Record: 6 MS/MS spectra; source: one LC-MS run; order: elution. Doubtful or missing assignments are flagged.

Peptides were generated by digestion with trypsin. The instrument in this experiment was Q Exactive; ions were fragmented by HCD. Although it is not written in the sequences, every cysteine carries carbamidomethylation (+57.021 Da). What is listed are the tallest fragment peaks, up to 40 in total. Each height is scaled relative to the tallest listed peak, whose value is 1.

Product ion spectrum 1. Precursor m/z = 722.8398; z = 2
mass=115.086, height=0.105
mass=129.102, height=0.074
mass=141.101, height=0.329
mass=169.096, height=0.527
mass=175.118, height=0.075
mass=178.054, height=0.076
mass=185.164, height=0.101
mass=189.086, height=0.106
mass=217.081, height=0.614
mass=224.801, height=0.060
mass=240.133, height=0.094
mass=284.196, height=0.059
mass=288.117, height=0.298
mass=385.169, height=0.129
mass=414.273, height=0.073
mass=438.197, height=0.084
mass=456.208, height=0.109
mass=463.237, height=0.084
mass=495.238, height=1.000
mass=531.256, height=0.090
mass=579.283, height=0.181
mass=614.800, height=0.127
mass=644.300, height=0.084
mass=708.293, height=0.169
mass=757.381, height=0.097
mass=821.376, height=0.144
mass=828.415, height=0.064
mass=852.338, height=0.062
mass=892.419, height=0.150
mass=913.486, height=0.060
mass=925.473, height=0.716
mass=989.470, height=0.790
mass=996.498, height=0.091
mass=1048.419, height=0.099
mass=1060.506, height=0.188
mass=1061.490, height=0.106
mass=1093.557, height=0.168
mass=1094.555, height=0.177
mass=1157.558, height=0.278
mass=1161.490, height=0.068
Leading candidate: TDAPAPAVQE[Methyl]M[Oxidation]ER (25%); alternatively TDAPAPAVQEM[Oxidation]E[Methyl]R (25%)
Localization is not certain.
Neutral mass: 1443.665 Da
Peak annotations, taking the likeliest candidate: y1 = 175.12, y6 = 821.38, y7 = 892.42, y8 = 989.47, y8++ = 495.24, y9 = 1060.51, y10 = 1157.56, y10++ = 579.28, y11++ = 614.80, b2 = 217.08, b3 = 288.12, b4 = 385.17, b5 = 456.21, y6-CH4SO = 757.38, y7-CH4SO = 828.42, y8-CH4SO = 925.47, y8-CH4SO++ = 463.24, y10-CH4SO = 1093.56, b5-H2O = 438.20, a2 = 189.09, int AP-CO = 141.10, int AP = 169.10, int APA = 240.13, y10-CH4SO M+1 = 1094.56

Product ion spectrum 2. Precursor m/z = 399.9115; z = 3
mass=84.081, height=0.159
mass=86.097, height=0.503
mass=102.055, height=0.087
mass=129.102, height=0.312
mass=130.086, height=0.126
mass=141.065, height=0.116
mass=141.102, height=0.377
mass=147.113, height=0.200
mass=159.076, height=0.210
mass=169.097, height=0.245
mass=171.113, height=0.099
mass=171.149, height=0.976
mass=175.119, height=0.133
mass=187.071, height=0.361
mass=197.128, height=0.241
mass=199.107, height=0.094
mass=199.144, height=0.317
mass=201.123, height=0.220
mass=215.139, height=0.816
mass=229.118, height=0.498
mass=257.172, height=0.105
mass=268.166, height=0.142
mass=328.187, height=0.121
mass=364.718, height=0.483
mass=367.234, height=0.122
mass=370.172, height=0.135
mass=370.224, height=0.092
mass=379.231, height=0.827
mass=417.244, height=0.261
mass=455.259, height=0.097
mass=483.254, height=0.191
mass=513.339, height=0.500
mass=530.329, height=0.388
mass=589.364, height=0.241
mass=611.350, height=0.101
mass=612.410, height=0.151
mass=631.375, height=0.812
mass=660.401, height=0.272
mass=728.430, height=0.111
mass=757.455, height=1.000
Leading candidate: VVEIPASNVK[Methyl]K (85%)
PTMs: methylation on K10
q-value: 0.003
Neutral mass: 1196.713 Da
Peak annotations: y1 = 147.11, y5 = 589.36, y6 = 660.40, y7 = 757.46, y7++ = 379.23, b2 = 199.14, b3 = 328.19, y1-H2O = 129.10, y1-NH3 = 130.09, y7-H2O++ = 370.22, a2 = 171.15, int PASN = 370.17, int PASNVK[Methyl] = 611.35, Imm-K-NH3 = 84.08, Imm-L/I = 86.10, Imm-E = 102.06

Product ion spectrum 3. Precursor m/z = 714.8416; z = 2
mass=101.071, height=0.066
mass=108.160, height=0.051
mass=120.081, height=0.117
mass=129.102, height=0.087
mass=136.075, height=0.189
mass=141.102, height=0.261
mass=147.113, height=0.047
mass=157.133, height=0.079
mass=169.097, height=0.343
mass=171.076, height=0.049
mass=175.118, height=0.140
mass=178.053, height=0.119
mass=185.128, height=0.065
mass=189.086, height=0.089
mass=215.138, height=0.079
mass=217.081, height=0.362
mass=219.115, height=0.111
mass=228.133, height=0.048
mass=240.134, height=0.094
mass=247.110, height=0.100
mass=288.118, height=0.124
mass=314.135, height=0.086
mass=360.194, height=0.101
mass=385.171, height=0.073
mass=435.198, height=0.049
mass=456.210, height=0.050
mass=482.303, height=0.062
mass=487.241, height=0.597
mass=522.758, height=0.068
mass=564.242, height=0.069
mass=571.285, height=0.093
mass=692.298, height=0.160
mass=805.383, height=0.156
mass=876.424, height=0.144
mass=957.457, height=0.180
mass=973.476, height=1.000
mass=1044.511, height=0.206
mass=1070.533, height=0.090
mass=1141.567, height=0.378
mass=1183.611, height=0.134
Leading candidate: unassigned
Neutral mass: 1427.669 Da

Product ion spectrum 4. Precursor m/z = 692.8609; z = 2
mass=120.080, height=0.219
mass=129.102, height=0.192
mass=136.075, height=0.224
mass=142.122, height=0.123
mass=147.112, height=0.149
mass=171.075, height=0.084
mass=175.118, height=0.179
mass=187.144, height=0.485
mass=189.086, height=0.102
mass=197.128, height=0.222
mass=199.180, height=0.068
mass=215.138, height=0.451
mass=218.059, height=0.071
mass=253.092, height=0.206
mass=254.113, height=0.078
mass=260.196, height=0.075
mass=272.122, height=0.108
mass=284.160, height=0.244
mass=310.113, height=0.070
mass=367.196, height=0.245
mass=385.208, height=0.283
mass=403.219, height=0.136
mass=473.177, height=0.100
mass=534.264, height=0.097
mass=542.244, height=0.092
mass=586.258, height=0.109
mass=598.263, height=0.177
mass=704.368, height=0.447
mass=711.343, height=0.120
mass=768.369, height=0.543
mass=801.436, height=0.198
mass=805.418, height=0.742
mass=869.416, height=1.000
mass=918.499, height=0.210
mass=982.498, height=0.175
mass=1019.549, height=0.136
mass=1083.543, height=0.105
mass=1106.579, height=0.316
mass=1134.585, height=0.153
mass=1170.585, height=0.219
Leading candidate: LTSTITGVE[Methyl]M[Oxidation]FR (55%)
Neutral mass: 1383.707 Da
Peak annotations: y1 = 175.12, y5 = 711.34, y6 = 768.37, y7 = 869.42, y8 = 982.50, y9 = 1083.54, y10 = 1170.59, b2 = 215.14, b4 = 403.22, y6-CH4SO = 704.37, y7-CH4SO = 805.42, y8-CH4SO = 918.50, y9-CH4SO = 1019.55, y10-CH4SO = 1106.58, b2-H2O = 197.13, b3-H2O = 284.16, b4-H2O = 385.21, a2 = 187.14, int TS-H2O = 171.08, int TS = 189.09, Imm-F = 120.08

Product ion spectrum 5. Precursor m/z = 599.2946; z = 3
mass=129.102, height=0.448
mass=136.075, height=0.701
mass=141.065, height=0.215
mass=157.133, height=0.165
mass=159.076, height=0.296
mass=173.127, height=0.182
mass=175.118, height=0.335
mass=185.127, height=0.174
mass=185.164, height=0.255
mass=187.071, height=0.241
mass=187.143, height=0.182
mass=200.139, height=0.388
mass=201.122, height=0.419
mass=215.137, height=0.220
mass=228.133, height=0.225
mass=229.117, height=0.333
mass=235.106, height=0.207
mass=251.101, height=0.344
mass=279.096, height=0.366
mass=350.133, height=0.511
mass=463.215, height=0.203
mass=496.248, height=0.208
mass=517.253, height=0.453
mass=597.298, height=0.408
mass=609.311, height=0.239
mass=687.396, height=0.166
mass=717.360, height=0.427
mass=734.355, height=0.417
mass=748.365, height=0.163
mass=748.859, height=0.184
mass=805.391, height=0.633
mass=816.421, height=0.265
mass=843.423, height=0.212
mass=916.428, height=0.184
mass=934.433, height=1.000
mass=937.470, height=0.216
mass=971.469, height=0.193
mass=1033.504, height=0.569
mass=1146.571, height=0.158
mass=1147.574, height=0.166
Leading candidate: ADIDYALVEAHTTYGR with an M+1 precursor (99%)
PTMs: none
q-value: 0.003
Neutral mass: 1794.862 Da (M+1 peak)
Peak annotations: y1 = 175.12, y4 = 496.25, y5 = 597.30, y6 = 734.36, y7 = 805.39, y8 = 934.43, y9 = 1033.50, y9++ = 517.25, y10 = 1146.57, y11++ = 609.31, y13++ = 748.37, b2 = 187.07, y8-H2O = 916.43, b8-H2O = 843.42, a2 = 159.08, int AL-CO = 157.13, int AL = 185.13, int DI-CO = 201.12, int DI = 229.12, int YA = 235.11, int DY-CO = 251.10, int DY = 279.10, int DYA = 350.13, int IDYA = 463.22, Imm-Y = 136.08, y13++ M+1 = 748.86, y10 M+1 = 1147.57

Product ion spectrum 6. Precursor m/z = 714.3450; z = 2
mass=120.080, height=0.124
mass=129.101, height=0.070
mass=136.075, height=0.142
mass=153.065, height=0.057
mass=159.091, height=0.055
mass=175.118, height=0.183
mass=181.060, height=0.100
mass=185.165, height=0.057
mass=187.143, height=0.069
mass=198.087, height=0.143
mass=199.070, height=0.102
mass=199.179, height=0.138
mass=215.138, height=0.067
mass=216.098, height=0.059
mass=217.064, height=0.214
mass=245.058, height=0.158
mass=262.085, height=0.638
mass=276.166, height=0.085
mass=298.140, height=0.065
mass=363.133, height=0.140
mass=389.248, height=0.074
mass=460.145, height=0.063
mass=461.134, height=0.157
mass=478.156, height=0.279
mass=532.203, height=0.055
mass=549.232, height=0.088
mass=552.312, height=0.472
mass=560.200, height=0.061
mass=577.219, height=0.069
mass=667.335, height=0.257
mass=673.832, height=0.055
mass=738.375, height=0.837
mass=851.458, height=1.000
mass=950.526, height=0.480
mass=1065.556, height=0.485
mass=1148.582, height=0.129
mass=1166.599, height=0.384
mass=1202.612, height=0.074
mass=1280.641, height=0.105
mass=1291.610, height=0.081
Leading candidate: M[Oxidation]NTDPIADYLTR with an M+2 precursor (90%)
PTMs: oxidation on M1
Neutral mass: 1426.675 Da (M+2 peak)
Peak annotations: y1 = 175.12, y2 = 276.17, y3 = 389.25, y4 = 552.31, y5 = 667.34, y6 = 738.38, y7 = 851.46, b2 = 262.09, b3 = 363.13, b4 = 478.16, b2-CH4SO = 198.09, b2-NH3 = 245.06, b4-H2O = 460.15, b4-NH3 = 461.13, int LT-CO = 187.14, int LT = 215.14, int NT = 216.10, Imm-Y = 136.08